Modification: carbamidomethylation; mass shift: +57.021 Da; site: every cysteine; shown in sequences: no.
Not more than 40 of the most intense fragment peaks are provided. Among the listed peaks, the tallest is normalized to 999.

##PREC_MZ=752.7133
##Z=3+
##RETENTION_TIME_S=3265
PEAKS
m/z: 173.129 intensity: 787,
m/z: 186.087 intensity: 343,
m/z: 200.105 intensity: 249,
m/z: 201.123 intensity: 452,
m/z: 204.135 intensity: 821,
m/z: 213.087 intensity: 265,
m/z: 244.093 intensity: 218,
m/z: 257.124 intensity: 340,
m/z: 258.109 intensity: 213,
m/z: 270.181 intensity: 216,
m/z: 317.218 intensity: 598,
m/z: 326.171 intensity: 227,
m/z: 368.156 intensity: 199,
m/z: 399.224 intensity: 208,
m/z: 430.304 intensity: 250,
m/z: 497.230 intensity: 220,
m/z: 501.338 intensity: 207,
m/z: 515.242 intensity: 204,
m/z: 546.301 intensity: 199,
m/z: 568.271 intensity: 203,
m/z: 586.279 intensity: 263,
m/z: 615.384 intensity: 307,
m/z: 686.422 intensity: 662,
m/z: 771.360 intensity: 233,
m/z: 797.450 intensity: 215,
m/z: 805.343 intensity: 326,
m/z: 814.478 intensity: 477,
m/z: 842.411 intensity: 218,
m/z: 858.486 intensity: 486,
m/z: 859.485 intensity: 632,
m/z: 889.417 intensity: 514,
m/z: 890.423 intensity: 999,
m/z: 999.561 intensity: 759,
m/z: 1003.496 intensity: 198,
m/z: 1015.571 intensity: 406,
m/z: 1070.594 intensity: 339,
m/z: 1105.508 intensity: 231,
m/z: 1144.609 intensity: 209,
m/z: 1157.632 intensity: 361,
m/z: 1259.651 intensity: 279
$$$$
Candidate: TVQDAAGQAQESAGQQANALLGK
Estimated probability: 99%
Precursor error: +1.7 ppm
Backbone bonds with an ion: 15 of 22
Measured neutral mass: 2255.118 Da
Order not shown by the fragments: T1-V2, Q3-A5, G7-Q8, Q10-E11, G14-Q15, G22-K23
Peak labels: 204.14 (y2) | 173.13 (a2) | 999.56 (y10) | 686.42 (y7) | 317.22 (y3) | 814.48 (y8) | 201.12 (b2) | 1157.63 (y12) | 186.09 (internal GQ) | 257.12 (internal QQ) | 1070.59 (y11) | 615.38 (y6) | 586.28 (b6) | 430.30 (y4) | 200.11 (internal QA) | 771.36 (b8) | 497.23 (b5-H2O) | 244.09 (internal QD) | 842.41 (b9) | 797.45 (y8-NH3) | 258.11 (internal QE) | 399.22 (y8-NH3²⁺) | 501.34 (y5) | 515.24 (b5) | 568.27 (b6-H2O)

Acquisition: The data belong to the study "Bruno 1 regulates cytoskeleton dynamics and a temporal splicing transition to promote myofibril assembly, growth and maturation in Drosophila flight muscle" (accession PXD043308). The sample was prepared from Drosophila melanogaster. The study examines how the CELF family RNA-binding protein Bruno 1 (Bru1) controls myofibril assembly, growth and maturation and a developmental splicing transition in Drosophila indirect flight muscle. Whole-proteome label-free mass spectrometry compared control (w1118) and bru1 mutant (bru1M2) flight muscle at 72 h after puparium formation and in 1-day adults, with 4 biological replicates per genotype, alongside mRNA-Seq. The proteins underwent trypsin digestion. Instrument = Q Exactive HF; fragmentation = HCD.